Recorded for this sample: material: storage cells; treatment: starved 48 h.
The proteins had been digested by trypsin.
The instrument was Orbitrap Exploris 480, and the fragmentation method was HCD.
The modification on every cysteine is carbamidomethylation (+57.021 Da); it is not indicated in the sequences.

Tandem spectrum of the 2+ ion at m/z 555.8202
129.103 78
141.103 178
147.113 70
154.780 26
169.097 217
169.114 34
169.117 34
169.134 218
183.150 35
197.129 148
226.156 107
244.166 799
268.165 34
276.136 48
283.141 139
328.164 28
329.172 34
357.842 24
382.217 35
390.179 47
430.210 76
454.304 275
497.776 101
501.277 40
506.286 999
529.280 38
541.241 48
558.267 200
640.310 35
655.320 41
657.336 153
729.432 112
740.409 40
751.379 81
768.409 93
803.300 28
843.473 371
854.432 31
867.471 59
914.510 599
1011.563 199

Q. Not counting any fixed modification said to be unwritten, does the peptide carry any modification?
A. No, none.

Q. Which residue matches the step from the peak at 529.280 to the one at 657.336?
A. gap=128.056; residue=glutamine (Q); residue mass=128.059

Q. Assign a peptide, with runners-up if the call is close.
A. VPANFQPLPK (secure, 99%)

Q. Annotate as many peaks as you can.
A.
m/z 129.103: y1-H2O
m/z 141.103: PA-CO internal
m/z 147.113: y1
m/z 169.097: PA internal
m/z 169.134: a2
m/z 197.129: b2
m/z 226.156: y2-H2O
m/z 244.166: y2
m/z 268.165: b3
m/z 276.136: FQ internal
m/z 283.141: PAN internal
m/z 390.179: NFQ internal
m/z 430.210: PANF internal
m/z 454.304: y4
m/z 497.776: y9-NH3(2+)
m/z 506.286: y9(2+)
m/z 529.280: b5
m/z 558.267: PANFQ internal
m/z 640.310: b6-NH3
m/z 655.320: PANFQP internal
m/z 657.336: b6
m/z 729.432: y6
m/z 843.473: y7
m/z 867.471: b8
m/z 914.510: y8
m/z 1011.563: y9

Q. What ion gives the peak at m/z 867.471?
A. What appears at m/z 867.471 is b8, namely the first 8 residues (VPANFQPL), charge 1+.